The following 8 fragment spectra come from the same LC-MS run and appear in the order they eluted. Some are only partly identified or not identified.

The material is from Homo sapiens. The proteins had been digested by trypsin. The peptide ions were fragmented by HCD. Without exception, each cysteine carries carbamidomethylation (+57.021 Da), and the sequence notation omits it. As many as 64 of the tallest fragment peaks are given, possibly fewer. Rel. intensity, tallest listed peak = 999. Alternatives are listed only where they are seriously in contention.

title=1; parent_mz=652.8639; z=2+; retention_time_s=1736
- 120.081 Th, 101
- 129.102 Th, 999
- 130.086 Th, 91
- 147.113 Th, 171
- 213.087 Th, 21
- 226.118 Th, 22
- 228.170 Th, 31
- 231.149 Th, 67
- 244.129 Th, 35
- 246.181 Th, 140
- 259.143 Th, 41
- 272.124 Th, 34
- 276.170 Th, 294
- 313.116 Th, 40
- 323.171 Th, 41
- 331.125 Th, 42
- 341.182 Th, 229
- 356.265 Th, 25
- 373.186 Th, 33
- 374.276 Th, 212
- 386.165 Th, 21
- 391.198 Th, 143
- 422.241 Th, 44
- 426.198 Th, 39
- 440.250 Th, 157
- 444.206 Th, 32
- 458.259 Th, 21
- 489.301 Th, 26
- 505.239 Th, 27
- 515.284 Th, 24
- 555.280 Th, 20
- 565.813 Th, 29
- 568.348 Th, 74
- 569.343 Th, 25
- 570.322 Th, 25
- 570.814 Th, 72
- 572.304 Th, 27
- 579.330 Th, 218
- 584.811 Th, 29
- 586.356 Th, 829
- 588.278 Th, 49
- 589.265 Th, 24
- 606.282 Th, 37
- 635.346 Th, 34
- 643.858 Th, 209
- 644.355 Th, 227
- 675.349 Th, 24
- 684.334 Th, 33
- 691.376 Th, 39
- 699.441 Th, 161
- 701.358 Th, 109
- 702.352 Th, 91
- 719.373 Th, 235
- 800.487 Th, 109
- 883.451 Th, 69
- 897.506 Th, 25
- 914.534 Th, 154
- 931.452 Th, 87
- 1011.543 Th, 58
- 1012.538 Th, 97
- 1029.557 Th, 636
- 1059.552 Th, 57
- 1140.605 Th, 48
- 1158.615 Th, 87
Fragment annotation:
* 147.113 = y1
* 246.181 = y2
* 374.276 = y3
* 489.301 = y4
* 586.356 = y5
* 699.441 = y6
* 800.487 = y7
* 914.534 = y8
* 1029.557 = y9
* 515.284 = y9++
* 579.330 = y10++
* 276.170 = b2
* 391.198 = b3
* 505.239 = b4
* 606.282 = b5
* 719.373 = b6
* 931.452 = b8
* 1059.552 = b9
* 1158.615 = b10
* 129.102 = y1-H2O
* 130.086 = y1-NH3
* 228.170 = y2-H2O
* 356.265 = y3-H2O
* 568.348 = y5-H2O
* 897.506 = y8-NH3
* 1011.543 = y9-H2O
* 1012.538 = y9-NH3
* 570.322 = y10-H2O++
* 259.143 = b2-NH3
* 373.186 = b3-H2O
* 588.278 = b5-H2O
* 589.265 = b5-NH3
* 701.358 = b6-H2O
* 702.352 = b6-NH3
* 1140.605 = b10-H2O
* 691.376 = a6
* 643.858 = prec-H2O++
* 644.355 = prec-NH3++
* 213.087 = int PD
* 244.129 = int KD
* 313.116 = int DNT-H2O
* 331.125 = int DNT
* 341.182 = int PDK
* 440.250 = int PDKV
* 444.206 = int DNTI
* 120.081 = imm(F)
Match: FKDNTIPDKVK (99%)
Molecular formula: C59H97N15O18
Theoretical neutral mass: 1303.7136 Da
Precursor mass error: -0.3 ppm
Protein's organism: Homo sapiens

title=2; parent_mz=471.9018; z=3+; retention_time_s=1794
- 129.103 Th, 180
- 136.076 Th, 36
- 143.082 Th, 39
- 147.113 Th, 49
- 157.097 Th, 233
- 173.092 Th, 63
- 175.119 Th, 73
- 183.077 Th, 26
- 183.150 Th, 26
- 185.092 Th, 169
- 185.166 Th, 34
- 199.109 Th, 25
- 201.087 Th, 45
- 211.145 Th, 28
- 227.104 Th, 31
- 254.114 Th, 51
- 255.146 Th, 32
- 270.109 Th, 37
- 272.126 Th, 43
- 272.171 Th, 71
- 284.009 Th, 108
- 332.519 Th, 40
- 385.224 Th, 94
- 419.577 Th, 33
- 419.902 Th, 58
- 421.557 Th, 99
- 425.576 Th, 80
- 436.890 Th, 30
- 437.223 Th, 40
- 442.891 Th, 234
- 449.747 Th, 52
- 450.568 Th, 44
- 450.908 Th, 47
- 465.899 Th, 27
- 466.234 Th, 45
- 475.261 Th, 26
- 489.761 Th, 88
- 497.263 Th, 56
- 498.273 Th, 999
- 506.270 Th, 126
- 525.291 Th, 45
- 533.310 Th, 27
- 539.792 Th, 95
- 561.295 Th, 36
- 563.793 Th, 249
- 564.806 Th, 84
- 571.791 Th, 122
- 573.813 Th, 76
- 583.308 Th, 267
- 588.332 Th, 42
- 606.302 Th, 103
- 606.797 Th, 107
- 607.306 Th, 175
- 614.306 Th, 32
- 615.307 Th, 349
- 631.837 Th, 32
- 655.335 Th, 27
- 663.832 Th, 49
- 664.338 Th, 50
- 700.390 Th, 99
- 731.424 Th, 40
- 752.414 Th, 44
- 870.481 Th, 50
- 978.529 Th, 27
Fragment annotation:
* 175.119 = y1
* 272.171 = y2
* 385.224 = y6++
* 449.747 = y7++
* 498.273 = y8++
* 571.791 = y9++
* 615.307 = y10++
* 663.832 = y11++
* 442.891 = y11+++
* 185.092 = b2
* 272.126 = b3
* 255.146 = y2-NH3
* 525.291 = y4-NH3
* 752.414 = y6-NH3
* 489.761 = y8-NH3++
* 539.792 = y9-CH4SO++
* 583.308 = y10-CH4SO++
* 606.302 = y10-H2O++
* 606.797 = y10-NH3++
* 631.837 = y11-CH4SO++
* 254.114 = b3-H2O
* 157.097 = a2
* 450.568 = prec-CH4SO+++
* 465.899 = prec-H2O+++
* 199.109 = int PE-CO
* 227.104 = int PE
* 466.234 = prec-H2O+++ 13C
* 664.338 = y11++ 13C
Match: SPSM[Oxidation]PENLNRPR (99%)
Molecular formula: C57H96N20O20S
Theoretical neutral mass: 1412.6830 Da
Precursor mass error: +0.4 ppm
Protein's organism: Homo sapiens

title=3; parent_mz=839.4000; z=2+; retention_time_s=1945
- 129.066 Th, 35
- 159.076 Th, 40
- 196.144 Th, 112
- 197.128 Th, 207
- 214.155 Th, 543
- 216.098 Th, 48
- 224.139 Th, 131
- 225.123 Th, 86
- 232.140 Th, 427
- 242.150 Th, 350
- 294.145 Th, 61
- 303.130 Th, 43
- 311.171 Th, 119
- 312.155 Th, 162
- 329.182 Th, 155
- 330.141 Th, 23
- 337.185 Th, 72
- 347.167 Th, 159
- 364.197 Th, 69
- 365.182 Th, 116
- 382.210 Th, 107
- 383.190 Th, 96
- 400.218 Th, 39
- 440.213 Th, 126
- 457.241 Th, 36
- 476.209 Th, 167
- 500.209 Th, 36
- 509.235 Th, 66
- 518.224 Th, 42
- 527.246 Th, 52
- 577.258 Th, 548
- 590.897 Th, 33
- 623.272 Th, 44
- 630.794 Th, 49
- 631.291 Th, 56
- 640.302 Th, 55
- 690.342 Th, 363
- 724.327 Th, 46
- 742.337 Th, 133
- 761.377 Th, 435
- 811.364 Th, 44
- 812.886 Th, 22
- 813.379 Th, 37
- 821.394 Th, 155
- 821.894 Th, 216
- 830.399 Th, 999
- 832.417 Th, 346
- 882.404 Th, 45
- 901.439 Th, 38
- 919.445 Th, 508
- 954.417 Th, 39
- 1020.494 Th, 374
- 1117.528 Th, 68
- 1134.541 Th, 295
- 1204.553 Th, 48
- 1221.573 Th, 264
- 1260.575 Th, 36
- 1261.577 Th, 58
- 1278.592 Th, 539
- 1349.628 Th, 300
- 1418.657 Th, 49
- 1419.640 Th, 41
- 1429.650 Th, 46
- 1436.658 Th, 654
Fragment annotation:
* 232.140 = y2
* 347.167 = y3
* 476.209 = y4
* 577.258 = y5
* 690.342 = y6
* 761.377 = y7
* 832.417 = y8
* 919.445 = y9
* 1020.494 = y10
* 1134.541 = y11
* 1221.573 = y12
* 1278.592 = y13
* 1349.628 = y14
* 1436.658 = y15
* 242.150 = b2
* 329.182 = b3
* 400.218 = b4
* 457.241 = b5
* 330.141 = y3-NH3
* 901.439 = y9-H2O
* 1204.553 = y12-NH3
* 1260.575 = y13-H2O
* 630.794 = y13-H2O++
* 631.291 = y13-NH3++
* 1418.657 = y15-H2O
* 1419.640 = y15-NH3
* 224.139 = b2-H2O
* 225.123 = b2-NH3
* 311.171 = b3-H2O
* 312.155 = b3-NH3
* 382.210 = b4-H2O
* 383.190 = b4-NH3
* 440.213 = b5-NH3
* 527.246 = b6-NH3
* 640.302 = b7-H2O
* 742.337 = b8-NH3
* 1429.650 = b15-NH3
* 214.155 = a2
* 830.399 = prec-H2O++
* 129.066 = int AG
* 159.076 = int SA
* 216.098 = int NT
* 303.130 = int SNT
Match: QLSAGSNTSAALTEDGR (90%)
Molecular formula: C66H112N22O29
Theoretical neutral mass: 1676.7966 Da
Precursor mass error: -6.6 ppm
Protein's organism: Homo sapiens

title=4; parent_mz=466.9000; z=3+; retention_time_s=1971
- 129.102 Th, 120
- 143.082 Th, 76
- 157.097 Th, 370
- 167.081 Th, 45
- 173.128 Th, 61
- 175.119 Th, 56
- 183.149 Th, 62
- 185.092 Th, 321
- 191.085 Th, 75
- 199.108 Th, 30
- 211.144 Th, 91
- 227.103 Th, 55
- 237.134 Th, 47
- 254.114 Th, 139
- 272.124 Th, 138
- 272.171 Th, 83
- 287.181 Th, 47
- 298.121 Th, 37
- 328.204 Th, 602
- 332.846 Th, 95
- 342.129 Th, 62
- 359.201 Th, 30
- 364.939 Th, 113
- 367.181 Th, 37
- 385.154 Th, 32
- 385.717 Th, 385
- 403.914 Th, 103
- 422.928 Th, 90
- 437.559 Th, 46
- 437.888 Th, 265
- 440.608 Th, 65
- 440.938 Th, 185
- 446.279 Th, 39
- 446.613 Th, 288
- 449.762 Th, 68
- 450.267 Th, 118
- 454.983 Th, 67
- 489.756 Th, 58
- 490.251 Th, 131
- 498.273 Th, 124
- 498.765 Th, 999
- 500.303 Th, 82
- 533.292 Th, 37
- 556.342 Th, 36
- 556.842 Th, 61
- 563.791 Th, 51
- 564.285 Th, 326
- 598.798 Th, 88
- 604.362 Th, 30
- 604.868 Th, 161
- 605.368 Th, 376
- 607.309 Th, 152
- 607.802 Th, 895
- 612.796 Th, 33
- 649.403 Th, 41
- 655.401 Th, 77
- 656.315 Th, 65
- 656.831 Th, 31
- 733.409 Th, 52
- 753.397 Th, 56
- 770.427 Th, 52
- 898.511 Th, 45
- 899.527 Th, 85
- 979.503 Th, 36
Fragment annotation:
* 175.119 = y1
* 272.171 = y2
* 655.401 = y5
* 328.204 = y5++
* 770.427 = y6
* 385.717 = y6++
* 498.765 = y8++
* 564.285 = y9++
* 607.802 = y10++
* 437.888 = y11+++
* 185.092 = b2
* 272.124 = b3
* 753.397 = y6-NH3
* 979.503 = y8-NH3
* 489.756 = y8-H2O++
* 490.251 = y8-NH3++
* 598.798 = y10-H2O++
* 167.081 = b2-H2O
* 254.114 = b3-H2O
* 385.154 = b4-H2O
* 157.097 = a2
* 199.108 = int PE-CO
* 227.103 = int PE
* 342.129 = int PEN[Deamidated]
Match: SPSMPEN[Deamidated]LNRPR (98%)
Molecular formula: C57H95N19O20S
Theoretical neutral mass: 1397.6721 Da
Precursor mass error: +4.3 ppm
Protein's organism: Homo sapiens

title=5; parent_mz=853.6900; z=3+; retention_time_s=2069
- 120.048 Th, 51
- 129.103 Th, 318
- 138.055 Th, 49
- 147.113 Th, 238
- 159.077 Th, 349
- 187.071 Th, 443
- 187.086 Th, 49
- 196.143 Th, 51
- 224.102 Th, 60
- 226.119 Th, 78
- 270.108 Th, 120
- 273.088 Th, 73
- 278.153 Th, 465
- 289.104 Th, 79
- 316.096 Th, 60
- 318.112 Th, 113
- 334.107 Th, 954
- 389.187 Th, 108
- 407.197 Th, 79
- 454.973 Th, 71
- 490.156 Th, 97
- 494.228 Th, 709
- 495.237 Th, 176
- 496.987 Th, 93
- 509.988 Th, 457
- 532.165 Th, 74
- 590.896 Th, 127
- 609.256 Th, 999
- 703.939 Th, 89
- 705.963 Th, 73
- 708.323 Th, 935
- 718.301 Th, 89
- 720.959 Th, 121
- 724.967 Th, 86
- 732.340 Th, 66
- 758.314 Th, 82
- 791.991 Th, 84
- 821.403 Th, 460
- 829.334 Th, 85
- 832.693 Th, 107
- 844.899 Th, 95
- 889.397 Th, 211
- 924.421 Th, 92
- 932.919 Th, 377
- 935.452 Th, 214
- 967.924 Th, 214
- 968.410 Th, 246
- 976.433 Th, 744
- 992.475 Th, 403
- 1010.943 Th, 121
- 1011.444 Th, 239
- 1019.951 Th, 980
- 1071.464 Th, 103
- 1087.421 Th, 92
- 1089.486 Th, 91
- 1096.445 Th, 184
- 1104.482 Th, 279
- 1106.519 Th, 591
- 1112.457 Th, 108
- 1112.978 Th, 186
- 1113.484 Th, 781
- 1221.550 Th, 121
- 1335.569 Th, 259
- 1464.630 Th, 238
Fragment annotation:
* 147.113 = y1
* 278.153 = y2
* 407.197 = y3
* 494.228 = y4
* 609.256 = y5
* 708.323 = y6
* 821.403 = y7
* 935.452 = y8
* 992.475 = y9
* 1106.519 = y10
* 1221.550 = y11
* 1335.569 = y12
* 1464.630 = y13
* 889.397 = y16++
* 932.919 = y17++
* 976.433 = y18++
* 1019.951 = y19++
* 129.103 = y1-H2O
* 389.187 = y3-H2O
* 1089.486 = y10-NH3
* 967.924 = y18-NH3++
* 1010.943 = y19-H2O++
* 1011.444 = y19-NH3++
* 159.077 = int SA
Match: [Carbamyl]-DAMCSSSANKENDNGNLVDSEMK (90%)
Molecular formula: C97H159N31O44S3
Theoretical neutral mass: 2558.0319 Da
Precursor mass error: +6.3 ppm
Protein's organism: Homo sapiens

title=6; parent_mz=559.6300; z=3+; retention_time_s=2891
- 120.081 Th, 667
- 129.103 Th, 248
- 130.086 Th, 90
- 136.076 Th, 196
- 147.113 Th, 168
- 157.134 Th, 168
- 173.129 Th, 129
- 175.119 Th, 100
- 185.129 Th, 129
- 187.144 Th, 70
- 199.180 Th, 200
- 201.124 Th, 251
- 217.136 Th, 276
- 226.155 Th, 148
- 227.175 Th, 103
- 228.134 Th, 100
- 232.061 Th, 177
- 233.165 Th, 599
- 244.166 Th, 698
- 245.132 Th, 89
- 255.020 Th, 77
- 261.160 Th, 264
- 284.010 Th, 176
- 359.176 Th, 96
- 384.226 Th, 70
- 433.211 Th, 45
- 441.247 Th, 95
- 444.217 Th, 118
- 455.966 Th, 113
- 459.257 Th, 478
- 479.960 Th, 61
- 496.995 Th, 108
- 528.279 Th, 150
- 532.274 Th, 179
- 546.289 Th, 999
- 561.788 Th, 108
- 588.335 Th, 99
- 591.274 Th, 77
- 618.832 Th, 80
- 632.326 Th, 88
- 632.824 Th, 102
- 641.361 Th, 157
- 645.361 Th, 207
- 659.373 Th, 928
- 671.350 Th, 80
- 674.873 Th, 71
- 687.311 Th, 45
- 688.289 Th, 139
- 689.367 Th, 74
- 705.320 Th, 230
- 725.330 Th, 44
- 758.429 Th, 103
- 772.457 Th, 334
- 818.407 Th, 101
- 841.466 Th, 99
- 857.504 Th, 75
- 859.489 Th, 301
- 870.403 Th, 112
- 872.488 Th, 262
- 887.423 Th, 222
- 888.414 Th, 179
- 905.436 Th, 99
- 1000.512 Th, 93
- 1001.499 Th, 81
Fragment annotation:
* 147.113 = y1
* 244.166 = y2
* 459.257 = y5
* 546.289 = y6
* 659.373 = y7
* 772.457 = y8
* 859.489 = y9
* 261.160 = b2
* 433.211 = b4
* 591.274 = b6
* 705.320 = b7
* 818.407 = b8
* 905.436 = b9
* 129.103 = y1-H2O
* 130.086 = y1-NH3
* 226.155 = y2-H2O
* 384.226 = y4-H2O
* 441.247 = y5-H2O
* 528.279 = y6-H2O
* 641.361 = y7-H2O
* 671.350 = y14-H2O++
* 687.311 = b7-H2O
* 688.289 = b7-NH3
* 887.423 = b9-H2O
* 888.414 = b9-NH3
* 1000.512 = b10-H2O
* 1001.499 = b10-NH3
* 233.165 = a2
* 173.129 = int LS-CO
* 199.180 = int IL-CO
* 201.124 = int LS
* 227.175 = int IL
* 228.134 = int NL
* 120.081 = imm(F)
Match: FLGDSANLSILSGGTPK (90%)
Molecular formula: C74H121N19O25
Theoretical neutral mass: 1675.8781 Da
Precursor mass error: -5.9 ppm
Protein's organism: Homo sapiens

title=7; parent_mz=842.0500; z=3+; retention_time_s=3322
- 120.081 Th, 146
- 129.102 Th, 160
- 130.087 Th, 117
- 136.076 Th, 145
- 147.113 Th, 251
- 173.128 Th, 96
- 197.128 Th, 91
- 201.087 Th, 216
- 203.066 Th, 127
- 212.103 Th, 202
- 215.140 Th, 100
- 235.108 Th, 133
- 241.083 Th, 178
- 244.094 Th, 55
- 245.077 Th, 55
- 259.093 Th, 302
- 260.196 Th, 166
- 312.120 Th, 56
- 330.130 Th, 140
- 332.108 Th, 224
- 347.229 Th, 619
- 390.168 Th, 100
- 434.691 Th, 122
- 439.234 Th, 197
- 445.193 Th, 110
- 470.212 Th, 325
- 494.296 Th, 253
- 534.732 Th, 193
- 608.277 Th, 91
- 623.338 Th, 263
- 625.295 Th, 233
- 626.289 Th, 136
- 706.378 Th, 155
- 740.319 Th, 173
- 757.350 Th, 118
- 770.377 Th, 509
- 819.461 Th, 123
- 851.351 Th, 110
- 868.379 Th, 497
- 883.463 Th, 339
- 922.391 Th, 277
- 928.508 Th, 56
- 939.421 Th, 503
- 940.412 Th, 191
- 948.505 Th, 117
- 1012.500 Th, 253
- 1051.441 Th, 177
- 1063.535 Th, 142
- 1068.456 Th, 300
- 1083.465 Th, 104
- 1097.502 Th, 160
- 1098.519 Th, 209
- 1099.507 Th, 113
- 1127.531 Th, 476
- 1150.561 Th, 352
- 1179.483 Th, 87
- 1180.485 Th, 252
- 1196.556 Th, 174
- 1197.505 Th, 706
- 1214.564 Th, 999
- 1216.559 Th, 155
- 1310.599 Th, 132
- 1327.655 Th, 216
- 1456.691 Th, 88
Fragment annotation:
* 147.113 = y1
* 260.196 = y2
* 347.229 = y3
* 494.296 = y4
* 623.338 = y5
* 770.377 = y6
* 883.463 = y7
* 1012.500 = y8
* 1127.531 = y9
* 1214.564 = y10
* 1327.655 = y11
* 1456.691 = y12
* 212.103 = b2
* 439.234 = b4
* 625.295 = b6
* 740.319 = b7
* 868.379 = b8
* 939.421 = b9
* 1068.456 = b10
* 1197.505 = b11
* 1310.599 = b12
* 129.102 = y1-H2O
* 130.087 = y1-NH3
* 706.378 = y6-CH4SO
* 819.461 = y7-CH4SO
* 948.505 = y8-CH4SO
* 1063.535 = y9-CH4SO
* 1150.561 = y10-CH4SO
* 1196.556 = y10-H2O
* 608.277 = b6-NH3
* 851.351 = b8-NH3
* 922.391 = b9-NH3
* 1051.441 = b10-NH3
* 1179.483 = b11-H2O
* 1180.485 = b11-NH3
* 201.087 = int AE
* 203.066 = int SD
* 235.108 = int FS
* 241.083 = int EE-H2O
* 244.094 = int DQ
* 245.077 = int ED
* 259.093 = int EE
* 312.120 = int AEE-H2O
* 330.130 = int AEE
* 332.108 = int SDE
* 390.168 = int ELM[Oxidation]
* 445.193 = int EISD
* 120.081 = imm(F)
Match: NPNLGEDQAEEISDELM[Oxidation]EFSLK (80%) or PNNLGEDQAEEISDELM[Oxidation]EFSLK (20%)
The peaks leave doubt about the order of one residue pair.

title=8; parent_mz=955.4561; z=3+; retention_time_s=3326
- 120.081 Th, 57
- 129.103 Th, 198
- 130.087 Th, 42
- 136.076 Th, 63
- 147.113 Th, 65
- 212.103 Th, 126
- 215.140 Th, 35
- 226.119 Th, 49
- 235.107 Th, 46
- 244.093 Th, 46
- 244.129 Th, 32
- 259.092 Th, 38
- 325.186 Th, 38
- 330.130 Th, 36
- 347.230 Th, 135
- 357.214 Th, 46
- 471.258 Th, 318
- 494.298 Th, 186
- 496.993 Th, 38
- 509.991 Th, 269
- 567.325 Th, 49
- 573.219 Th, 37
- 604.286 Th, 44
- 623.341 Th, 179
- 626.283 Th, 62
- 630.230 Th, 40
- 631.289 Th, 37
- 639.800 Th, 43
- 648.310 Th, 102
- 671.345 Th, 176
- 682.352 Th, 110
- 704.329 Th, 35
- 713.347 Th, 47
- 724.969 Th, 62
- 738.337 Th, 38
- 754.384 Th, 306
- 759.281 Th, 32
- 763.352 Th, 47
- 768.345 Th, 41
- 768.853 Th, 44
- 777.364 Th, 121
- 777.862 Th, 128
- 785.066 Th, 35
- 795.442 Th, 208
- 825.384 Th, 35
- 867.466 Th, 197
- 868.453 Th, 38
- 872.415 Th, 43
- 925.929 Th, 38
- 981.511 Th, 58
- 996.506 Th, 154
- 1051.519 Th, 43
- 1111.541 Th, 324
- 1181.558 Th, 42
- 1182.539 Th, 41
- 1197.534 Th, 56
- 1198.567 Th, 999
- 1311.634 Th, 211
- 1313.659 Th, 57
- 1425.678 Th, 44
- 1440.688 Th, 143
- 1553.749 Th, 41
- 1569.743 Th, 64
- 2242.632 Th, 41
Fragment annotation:
* 147.113 = y1
* 347.230 = y3
* 494.298 = y4
* 623.341 = y5
* 754.384 = y6
* 867.466 = y7
* 996.506 = y8
* 1111.541 = y9
* 1198.567 = y10
* 1311.634 = y11
* 1440.688 = y12
* 1569.743 = y13
* 357.214 = b3
* 471.258 = b4
* 682.352 = b6
* 795.442 = b7
* 981.511 = b9
* 648.310 = b12++
* 777.364 = b14++
* 129.103 = y1-H2O
* 130.087 = y1-NH3
* 1181.558 = y10-NH3
* 604.286 = b11-NH3++
* 639.800 = b12-NH3++
* 704.329 = b13-NH3++
* 768.345 = b14-H2O++
* 768.853 = b14-NH3++
* 825.384 = b15-NH3++
* 925.929 = b17-H2O++
* 212.103 = int NP
* 235.107 = int FS
* 244.093 = int DQ
* 244.129 = int DK
* 259.092 = int EE
* 325.186 = int PNL
* 330.130 = int AEE
* 626.283 = int PNLGED
* 120.081 = imm(F)
* 777.862 = b14++ 13C
Match: LDKNPNLGEDQAEEISDELMEFSLK (99%)
Molecular formula: C122H194N30O47S
Theoretical neutral mass: 2863.3433 Da
Precursor mass error: +1.1 ppm
Protein's organism: Homo sapiens